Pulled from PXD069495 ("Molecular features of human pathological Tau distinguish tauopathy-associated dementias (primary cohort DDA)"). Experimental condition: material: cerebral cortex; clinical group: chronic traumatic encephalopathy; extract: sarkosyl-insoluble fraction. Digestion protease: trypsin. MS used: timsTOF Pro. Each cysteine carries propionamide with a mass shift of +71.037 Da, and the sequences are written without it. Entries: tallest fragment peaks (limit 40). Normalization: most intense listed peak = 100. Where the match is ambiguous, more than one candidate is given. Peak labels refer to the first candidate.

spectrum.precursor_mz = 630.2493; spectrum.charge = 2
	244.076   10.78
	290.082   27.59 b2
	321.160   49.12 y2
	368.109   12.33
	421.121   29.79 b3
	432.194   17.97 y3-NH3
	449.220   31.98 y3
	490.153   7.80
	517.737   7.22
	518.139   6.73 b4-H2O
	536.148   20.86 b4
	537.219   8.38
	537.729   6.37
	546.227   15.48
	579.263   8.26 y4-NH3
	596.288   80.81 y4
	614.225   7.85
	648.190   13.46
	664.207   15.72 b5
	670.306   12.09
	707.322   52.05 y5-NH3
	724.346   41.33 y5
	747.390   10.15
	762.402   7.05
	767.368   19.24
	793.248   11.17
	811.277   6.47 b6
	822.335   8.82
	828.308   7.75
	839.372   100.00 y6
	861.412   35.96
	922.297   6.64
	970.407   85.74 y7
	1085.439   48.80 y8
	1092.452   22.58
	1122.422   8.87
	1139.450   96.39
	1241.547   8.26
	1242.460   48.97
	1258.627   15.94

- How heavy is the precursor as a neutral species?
  Subtract 1.00728 from the m/z and multiply the result by 2: 1258.484 Da.

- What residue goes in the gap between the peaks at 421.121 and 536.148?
  The gap comes to 115.027. The residue that fits is aspartate (D), residue mass 115.027.

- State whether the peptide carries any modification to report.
  Modifications to report: none.

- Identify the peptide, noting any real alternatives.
  CDMDQFQCK
Confidence: confident, 99%
Also possible: none close

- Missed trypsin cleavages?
  Missed cleavages: none.

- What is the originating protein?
  Prolow-density lipoprotein receptor-related protein 1 (LRP1, Q07954), residues 3613 to 3621.

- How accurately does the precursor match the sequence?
  Taking 630.2463 as the calculated m/z, the error equals +4.7 ppm.

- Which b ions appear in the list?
  b2, b3, b4, b5 and b6.